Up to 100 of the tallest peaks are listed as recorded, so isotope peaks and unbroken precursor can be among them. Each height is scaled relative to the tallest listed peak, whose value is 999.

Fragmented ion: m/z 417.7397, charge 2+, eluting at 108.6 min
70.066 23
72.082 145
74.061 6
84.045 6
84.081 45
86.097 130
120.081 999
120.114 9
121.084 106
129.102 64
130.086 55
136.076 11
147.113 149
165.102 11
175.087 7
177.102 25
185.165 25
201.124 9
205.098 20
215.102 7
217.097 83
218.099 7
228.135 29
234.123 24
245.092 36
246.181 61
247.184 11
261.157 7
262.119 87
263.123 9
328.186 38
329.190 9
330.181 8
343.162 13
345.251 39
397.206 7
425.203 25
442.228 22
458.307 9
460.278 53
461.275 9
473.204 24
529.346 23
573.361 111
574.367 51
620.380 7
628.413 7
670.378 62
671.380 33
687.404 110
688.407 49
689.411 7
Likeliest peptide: FNLDVVK
Chance of being right: 0.99
Monoisotopic mass: 833.4647 Da | Explained intensity: 88% | Bond coverage: 6 of 6 | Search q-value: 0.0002 | Source protein: Uncharacterized protein (THAPSDRAFT_25840, B8CG97) | Neutral mass: 833.465 Da | Residues the ladder does not order: none
Annotated peaks: 147.113 y1, 246.181 y2, 345.251 y3, 460.278 y4, 573.361 y5, 687.404 y6, 262.119 b2, 129.102 y1-H2O, 130.086 y1-NH3, 670.378 y6-NH3, 245.092 b2-NH3, 473.204 b4-NH3, 234.123 a2, 215.102 internal DV, 228.135 internal NL, 328.186 internal LDV, 343.162 internal NLD, 442.228 internal NLDV, 72.082 imm(V), 84.081 imm(K-NH3), 86.097 imm(L/I), 120.081 imm(F), 121.084 imm(F) M+1, 247.184 y2 M+1, 263.123 b2 M+1, 329.190 internal LDV M+1, 574.367 y5 M+1, 671.380 y6-NH3 M+1, 688.407 y6 M+1, 689.411 y6 M+2

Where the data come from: The study asks how marine diatoms respond at the proteome level to scarce zinc and cobalt, and identifies two Zn/Co responsive proteins (ZCRP-A and ZCRP-B). In this dataset, Thalassiosira pseudonana cultures grown with added zinc (no cobalt) or with a range of added cobalt (no zinc) were analysed by label-free global proteomics. Sample conditions: organism: Thalassiosira pseudonana; strain: CCMP1335; material: whole cells; treatment: zinc added (no cobalt); time: log phase; medium: EDTA-buffered trace metal seawater medium. The proteins underwent trypsin digestion. Data were collected on Q Exactive.